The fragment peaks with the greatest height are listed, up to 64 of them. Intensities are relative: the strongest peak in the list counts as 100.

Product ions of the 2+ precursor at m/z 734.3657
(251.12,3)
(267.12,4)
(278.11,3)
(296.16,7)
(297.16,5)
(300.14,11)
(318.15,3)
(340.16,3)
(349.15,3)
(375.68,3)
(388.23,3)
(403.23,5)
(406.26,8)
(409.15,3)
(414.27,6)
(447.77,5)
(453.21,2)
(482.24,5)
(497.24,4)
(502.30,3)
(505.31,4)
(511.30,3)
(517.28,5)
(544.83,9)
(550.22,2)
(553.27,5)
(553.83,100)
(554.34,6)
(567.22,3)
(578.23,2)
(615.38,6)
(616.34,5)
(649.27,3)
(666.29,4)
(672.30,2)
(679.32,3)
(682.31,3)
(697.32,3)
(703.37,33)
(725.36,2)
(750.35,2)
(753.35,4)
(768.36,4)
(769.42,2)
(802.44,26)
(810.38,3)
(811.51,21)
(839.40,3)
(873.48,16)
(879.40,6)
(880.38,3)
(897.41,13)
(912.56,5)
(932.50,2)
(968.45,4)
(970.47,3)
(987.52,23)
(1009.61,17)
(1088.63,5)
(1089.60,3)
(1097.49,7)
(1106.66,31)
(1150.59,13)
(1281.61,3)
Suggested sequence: VSMYNAVSVENVR [confident, 99%]
PTMs: none
Formula: C62H102N18O21S
Precursor mass error: -1.3 ppm
Explained intensity: 30%
Backbone bonds with an ion: 8 of 12
From protein: Phosphoserine aminotransferase (serC, Q1D2L9)
Position in protein: 336-348
Protein's organism: Myxococcus xanthus
Observed mass: 1466.717 Da
Order not shown by the fragments: V1-M3, N11-R13
Annotated peaks: y6 (703.37) | y7 (802.44) | y9 (987.52) | y8 (873.48) | y10 (1150.59) | b3-H2O (300.14) | y4 (517.28) | y5 (616.34) | b6 (666.29) | b6-NH3 (649.27) | int(YNA) (349.15) | int(MYN) (409.15) | b3 (318.15) | y3 (388.23) | b5-NH3 (578.23) | precursor-H2O++ (725.36)
Likely interfering peptide: AEPQAGQAGSAEPPTPVLVGAGAK (3+), giving b5 (497.24) | y6 (502.30) | y7 (615.38) | b7 (682.31) | b8 (753.35) | b9 (810.38) | y9 (811.51) | b10 (897.41) | y10 (912.56) | b11 (968.45) | y11 (1009.61) | b12 (1097.49) | y12 (1106.66)

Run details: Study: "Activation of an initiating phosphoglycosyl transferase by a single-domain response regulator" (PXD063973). Sample organism: Myxococcus xanthus DK 1622. The sample: strain: DK1622 background; material: cells. Enzymatic digestion was performed using trypsin. Acquired on Orbitrap Exploris 480 with HCD.